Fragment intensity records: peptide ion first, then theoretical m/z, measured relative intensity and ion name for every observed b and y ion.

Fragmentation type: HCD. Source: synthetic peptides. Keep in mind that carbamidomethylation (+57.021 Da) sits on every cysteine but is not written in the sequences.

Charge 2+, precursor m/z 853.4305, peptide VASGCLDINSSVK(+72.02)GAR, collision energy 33
• 171.1128  22 [b2]
• 175.1190  98 [y1]
• 258.1448  15 [b3]
• 303.1775  16 [y3]
• 315.1663  19 [b4]
• 503.2936  13 [y4]
• 703.3079  12 [b7]
• 776.4261  30 [y7]
• 890.4690  78 [y8]
• 1003.5531  35 [y9]
• 1118.5801  100 [y10]
• 1231.6641  37 [y11]

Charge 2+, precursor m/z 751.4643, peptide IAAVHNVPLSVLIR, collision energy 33
• 175.1190  15 [y1]
• 185.1284  21 [b2]
• 256.1656  38 [b3]
• 288.2030  3 [y2]
• 355.2340  5 [b4]
• 401.2871  3 [y3]
• 492.2929  12 [b5]
• 574.3510  32 [y10²⁺]
• 587.3875  3 [y5]
• 606.3358  19 [b6]
• 623.8851  3 [y11²⁺]
• 659.4037  3 [y12²⁺]
• 694.9222  6 [y13²⁺]
• 700.4716  2 [y6]
• 705.4042  14 [b7]
• 797.5244  100 [y7]
• 896.5928  36 [y8]
• 1010.6357  64 [y9]
• 1147.6946  50 [y10]
• 1246.7631  3 [y11]
• 1317.8002  3 [y12]

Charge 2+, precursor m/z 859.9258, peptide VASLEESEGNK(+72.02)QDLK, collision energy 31
• 147.1128  60 [y1]
• 171.1128  87 [b2]
• 258.1448  100 [b3]
• 260.1969  68 [y2]
• 371.2289  14 [b4]
• 375.2238  52 [y3]
• 500.2715  36 [b5]
• 503.2824  20 [y4]
• 629.3141  15 [b6]
• 703.3985  35 [y5]
• 731.3570  4 [y12²⁺]
• 845.3887  8 [b8]
• 874.4629  64 [y7]
• 1003.5055  22 [y8]
• 1090.5375  74 [y9]
• 1216.5692  2 [b11]
• 1219.5801  44 [y10]
• 1348.6227  27 [y11]
• 1461.7068  4 [y12]
• 1548.7388  29 [y13]
• 1619.7759  3 [y14]